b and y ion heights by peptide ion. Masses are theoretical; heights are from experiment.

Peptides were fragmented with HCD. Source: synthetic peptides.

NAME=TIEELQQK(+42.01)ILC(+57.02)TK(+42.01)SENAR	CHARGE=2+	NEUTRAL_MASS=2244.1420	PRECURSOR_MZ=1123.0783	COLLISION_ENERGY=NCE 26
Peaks
- 175.119 ... 8 y1+
- 215.139 ... 9 b2+
- 246.156 ... 8 y2+
- 344.182 ... 7 b3+
- 360.199 ... 12 y3+
- 473.224 ... 23 b4+
- 489.242 ... 11 y4+
- 576.274 ... 34 y5+
- 586.308 ... 14 b5+
- 714.367 ... 12 b6+
- 746.379 ... 21 y6+
- 830.428 ... 6 y13++
- 842.425 ... 11 b7+
- 847.427 ... 42 y7+
- 886.970 ... 4 y14++
- 951.491 ... 2 y15++
- 1007.457 ... 93 y8+
- 1012.531 ... 30 b8+
- 1120.542 ... 100 y9+
- 1125.615 ... 21 b9+
- 1233.626 ... 69 y10+
- 1238.699 ... 7 b10+
- 1398.730 ... 3 b11+
- 1403.731 ... 47 y11+
- 1531.790 ... 29 y12+
- 1659.848 ... 20 y13+
- 1772.932 ... 3 y14+

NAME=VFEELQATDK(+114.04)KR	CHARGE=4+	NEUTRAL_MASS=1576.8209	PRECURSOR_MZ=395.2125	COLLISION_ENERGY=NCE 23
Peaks
- 175.119 ... 2 y1+
- 247.144 ... 14 b2+
- 273.180 ... 3 y3++
- 278.159 ... 3 y6+++
- 320.846 ... 2 y7+++
- 330.693 ... 4 y4++
- 358.540 ... 3 y8+++
- 376.187 ... 15 b3+
- 381.217 ... 20 y5++
- 416.735 ... 100 y6++
- 480.765 ... 39 y7++
- 493.591 ... 11 y11+++
- 505.229 ... 35 b4+
- 537.307 ... 12 y8++
- 545.352 ... 3 y3+
- 601.828 ... 18 y9++
- 618.313 ... 9 b5+
- 660.379 ... 4 y4+
- 666.349 ... 7 y10++
- 746.372 ... 1 b6+
- 761.426 ... 2 y5+
- 832.464 ... 1 y6+

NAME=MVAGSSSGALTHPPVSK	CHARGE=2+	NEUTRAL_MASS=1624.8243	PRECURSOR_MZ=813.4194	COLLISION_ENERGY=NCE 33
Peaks
- 147.113 ... 4 y1+
- 231.116 ... 32 b2+
- 234.145 ... 12 y2+
- 302.153 ... 8 b3+
- 359.175 ... 2 b4+
- 430.266 ... 12 y4+
- 446.207 ... 2 b5+
- 527.319 ... 100 y5+
- 547.304 ... 2 y11++
- 590.820 ... 2 y12++
- 634.336 ... 2 y13++
- 662.846 ... 7 y14++
- 664.378 ... 11 y6+
- 698.365 ... 22 y15++
- 747.899 ... 4 y16++
- 765.425 ... 9 y7+
- 878.509 ... 9 y8+
- 949.547 ... 5 y9+
- 1006.568 ... 13 y10+
- 1093.600 ... 16 y11+
- 1099.520 ... 8 b12+
- 1180.632 ... 13 y12+
- 1267.664 ... 8 y13+
- 1324.686 ... 12 y14+
- 1392.694 ... 2 b15+
- 1395.723 ... 21 y15+

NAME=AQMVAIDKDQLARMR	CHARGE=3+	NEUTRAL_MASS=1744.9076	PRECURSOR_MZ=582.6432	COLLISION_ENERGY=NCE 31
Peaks
- 175.119 ... 7 y1+
- 200.103 ... 59 b2+
- 306.159 ... 1 y2+
- 331.143 ... 16 b3+
- 387.724 ... 10 y6++
- 430.212 ... 2 b4+
- 445.237 ... 2 y7++
- 501.249 ... 1 b5+
- 509.285 ... 28 y8++
- 566.798 ... 13 y9++
- 623.340 ... 18 y10++
- 658.859 ... 69 y11++
- 708.393 ... 57 y12++
- 773.913 ... 100 y13++
- 837.943 ... 1 y14++

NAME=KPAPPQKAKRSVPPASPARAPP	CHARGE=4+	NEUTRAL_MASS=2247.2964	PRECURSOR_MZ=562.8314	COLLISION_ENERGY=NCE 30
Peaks
- 226.155 ... 4 b2+
- 246.152 ... 2 b5++
- 284.160 ... 10 y3+
- 297.192 ... 3 b3+
- 304.679 ... 6 y6++
- 348.195 ... 3 y7++
- 394.245 ... 3 b4+
- 430.266 ... 2 b12+++
- 432.240 ... 2 y9++
- 462.617 ... 17 b13+++
- 480.767 ... 23 y10++
- 494.968 ... 9 b14+++
- 518.647 ... 12 b15+++
- 547.658 ... 14 b16+++
- 608.352 ... 43 y6+
- 619.356 ... 7 b6+
- 644.896 ... 20 b12++
- 651.378 ... 36 y19+++
- 655.722 ... 100 b19+++
- 675.057 ... 8 y20+++
- 695.383 ... 23 y7+
- 707.408 ... 41 y21+++
- 715.915 ... 2 y14++
- 751.434 ... 6 y15++
- 766.421 ... 17 y8+
- 777.467 ... 13 b15++
- 815.481 ... 4 y16++
- 820.983 ... 4 b16++
- 863.473 ... 19 y9+
- 928.037 ... 4 y18++
- 960.526 ... 5 y10+
- 976.563 ... 4 y19++

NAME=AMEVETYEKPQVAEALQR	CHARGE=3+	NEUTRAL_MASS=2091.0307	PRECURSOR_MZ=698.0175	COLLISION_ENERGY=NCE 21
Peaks
- 203.085 ... 30 b2+
- 332.127 ... 39 b3+
- 416.262 ... 2 y3+
- 431.196 ... 22 b4+
- 487.299 ... 4 y4+
- 506.283 ... 13 y9++
- 560.238 ... 13 b5+
- 570.330 ... 14 y10++
- 616.341 ... 7 y5+
- 634.852 ... 25 y11++
- 653.803 ... 1 b11++
- 661.286 ... 8 b6+
- 687.378 ... 10 y6+
- 703.337 ... 4 b12++
- 716.383 ... 41 y12++
- 738.856 ... 2 b13++
- 766.907 ... 70 y13++
- 786.447 ... 3 y7+
- 803.377 ... 1 b14++
- 824.349 ... 4 b7+
- 831.428 ... 100 y14++
- 880.963 ... 61 y15++
- 945.484 ... 51 y16++
- 953.392 ... 4 b8+
- 1011.558 ... 5 y9+
- 1081.487 ... 2 b9+

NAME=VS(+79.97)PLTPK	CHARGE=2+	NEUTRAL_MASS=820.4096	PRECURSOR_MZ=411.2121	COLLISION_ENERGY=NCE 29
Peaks
- 147.113 ... 20 y1+
- 244.166 ... 100 y2+
- 267.074 ... 27 b2+
- 278.179 ... 14 y5++
- 345.213 ... 36 y3+
- 458.297 ... 21 y4+
- 555.350 ... 59 y5+
- 722.348 ... 7 y6+

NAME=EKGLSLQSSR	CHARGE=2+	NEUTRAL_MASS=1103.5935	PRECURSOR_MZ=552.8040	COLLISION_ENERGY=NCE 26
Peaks
- 175.119 ... 6 y1+
- 258.145 ... 9 b2+
- 315.166 ... 3 b3+
- 349.183 ... 12 y3+
- 428.250 ... 6 b4+
- 477.242 ... 15 y4+
- 488.283 ... 24 y9++
- 590.326 ... 18 y5+
- 677.358 ... 53 y6+
- 790.442 ... 12 y7+
- 847.463 ... 100 y8+

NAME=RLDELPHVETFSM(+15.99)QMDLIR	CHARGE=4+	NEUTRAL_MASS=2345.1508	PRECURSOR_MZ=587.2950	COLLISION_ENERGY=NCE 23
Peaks
- 175.119 ... 14 y1+
- 288.203 ... 10 y2+
- 324.181 ... 5 y5++
- 388.210 ... 10 y6++
- 401.287 ... 19 y3+
- 461.728 ... 14 y7++
- 505.244 ... 10 y8++
- 516.314 ... 100 y4+
- 524.589 ... 10 b13+++
- 545.288 ... 10 b9++
- 567.275 ... 52 b14+++
- 595.812 ... 29 b10++
- 610.955 ... 10 b15+++
- 627.346 ... 33 b5+
- 647.354 ... 71 y5+
- 669.346 ... 33 b11++
- 712.862 ... 43 b12++
- 775.413 ... 48 y6+
- 786.380 ... 33 b13++
- 850.409 ... 43 b14++

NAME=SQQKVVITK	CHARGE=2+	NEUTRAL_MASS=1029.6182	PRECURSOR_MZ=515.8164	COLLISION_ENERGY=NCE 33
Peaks
- 147.113 ... 100 y1+
- 216.098 ... 56 b2+
- 248.160 ... 71 y2+
- 344.156 ... 12 b3+
- 361.245 ... 30 y3+
- 460.313 ... 20 y4+
- 472.251 ... 6 b4+
- 559.381 ... 24 y5+
- 571.320 ... 29 b5+
- 670.388 ... 37 b6+
- 687.476 ... 33 y6+
- 783.472 ... 14 b7+
- 815.535 ... 44 y7+

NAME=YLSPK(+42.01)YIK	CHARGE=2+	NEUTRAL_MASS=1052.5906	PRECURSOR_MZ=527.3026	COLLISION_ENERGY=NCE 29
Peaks
- 147.113 ... 5 y1+
- 260.197 ... 2 y2+
- 277.155 ... 34 b2+
- 345.713 ... 10 y5++
- 364.187 ... 8 b3+
- 389.229 ... 15 y6++
- 423.260 ... 7 y3+
- 593.366 ... 5 y4+
- 631.345 ... 8 b5+
- 690.419 ... 38 y5+
- 777.451 ... 100 y6+
- 890.535 ... 11 y7+

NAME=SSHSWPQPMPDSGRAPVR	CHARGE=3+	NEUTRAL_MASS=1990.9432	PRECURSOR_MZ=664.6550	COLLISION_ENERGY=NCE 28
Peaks
- 175.119 ... 4 y1+
- 312.130 ... 9 b3+
- 371.720 ... 10 y7++
- 399.162 ... 11 b4+
- 477.759 ... 2 y9++
- 585.242 ... 8 b5+
- 591.806 ... 12 y11++
- 704.362 ... 100 y13++
- 742.432 ... 2 y7+
- 797.401 ... 29 y14++
- 810.353 ... 2 b7+
- 840.917 ... 29 y15++

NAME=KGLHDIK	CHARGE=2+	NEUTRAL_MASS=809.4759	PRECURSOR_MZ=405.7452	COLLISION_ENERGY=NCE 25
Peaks
- 147.113 ... 35 y1+
- 260.197 ... 99 y2+
- 276.150 ... 4 b5++
- 299.208 ... 3 b3+
- 313.187 ... 2 y5++
- 332.692 ... 3 b6++
- 341.698 ... 2 y6++
- 375.224 ... 5 y3+
- 436.267 ... 5 b4+
- 512.283 ... 7 y4+
- 551.294 ... 100 b5+
- 625.367 ... 6 y5+
- 664.378 ... 21 b6+
- 682.388 ... 44 y6+

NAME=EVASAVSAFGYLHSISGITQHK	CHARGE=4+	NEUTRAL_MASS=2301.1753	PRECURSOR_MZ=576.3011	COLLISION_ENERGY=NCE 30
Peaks
- 147.113 ... 6 y1+
- 229.118 ... 9 b2+
- 284.172 ... 8 y2+
- 300.155 ... 2 b3+
- 385.711 ... 2 y7++
- 412.230 ... 2 y3+
- 458.225 ... 2 b5+
- 513.278 ... 10 y4+
- 529.947 ... 20 y14+++
- 553.626 ... 2 y15+++
- 554.299 ... 20 y10++
- 582.637 ... 6 y16+++
- 610.841 ... 9 y11++
- 615.660 ... 3 y17+++
- 683.383 ... 6 y6+
- 692.373 ... 11 y12++
- 720.883 ... 65 y13++
- 770.416 ... 16 y7+
- 794.418 ... 62 y14++
- 829.936 ... 37 y15++
- 873.452 ... 100 y16++
- 883.500 ... 3 y8+
- 922.986 ... 12 y17++
- 958.505 ... 6 y18++
- 970.532 ... 16 y9+
- 1107.591 ... 11 y10+
- 1220.675 ... 3 y11+